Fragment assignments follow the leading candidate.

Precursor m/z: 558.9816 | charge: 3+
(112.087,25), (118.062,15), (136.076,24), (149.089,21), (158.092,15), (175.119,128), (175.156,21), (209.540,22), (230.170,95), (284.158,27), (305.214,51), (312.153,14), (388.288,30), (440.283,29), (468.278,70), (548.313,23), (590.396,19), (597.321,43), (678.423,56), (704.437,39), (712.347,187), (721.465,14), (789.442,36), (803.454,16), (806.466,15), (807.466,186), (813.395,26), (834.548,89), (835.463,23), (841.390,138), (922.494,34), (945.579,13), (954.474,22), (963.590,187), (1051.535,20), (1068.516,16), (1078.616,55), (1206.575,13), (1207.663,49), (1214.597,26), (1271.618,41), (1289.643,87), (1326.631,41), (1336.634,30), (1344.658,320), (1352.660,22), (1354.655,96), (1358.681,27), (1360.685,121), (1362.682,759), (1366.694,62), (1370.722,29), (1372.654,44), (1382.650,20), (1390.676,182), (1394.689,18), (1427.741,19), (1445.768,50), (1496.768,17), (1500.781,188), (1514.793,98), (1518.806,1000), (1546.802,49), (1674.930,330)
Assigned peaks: y1 175.119, y3 721.465, y4 834.548, y5 963.590, y6 1078.616, y7 1207.663, b1 468.278, b2 597.321, b3 712.347, b4 841.390, b5 954.474, b6 1068.516, y1-NH3 158.092, y2-NH3 590.396, y3-NH3 704.437, y5-H2O 945.579, a1 440.283, a4 813.395, parent 1674.930, immonium R-NH3 112.087, immonium Y 136.076, cleaved tag 305.214
Likeliest peptide: [+304.2071]-YEDEINK[+304.2071]R (99%)
Molecular formula: C61[13C]14H121N15[15N]4O23; Calculated mass: 1673.9234 Da; Mass error: -0.2 ppm; Observed mass: 1673.923 Da; Order not fixed by the main ion series: none

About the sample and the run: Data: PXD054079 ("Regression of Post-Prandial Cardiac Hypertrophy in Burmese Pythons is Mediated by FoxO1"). This one is from Python bivittatus. Recorded for this sample: material: heart ventricle tissue; mixed: pooled feeding timepoints (TMT multiplex). Digestion enzyme: trypsin. The spectra were recorded on Q Exactive HF-X. Multiply charged fragments may be listed at their singly charged m/z, since the data were charge-deconvoluted.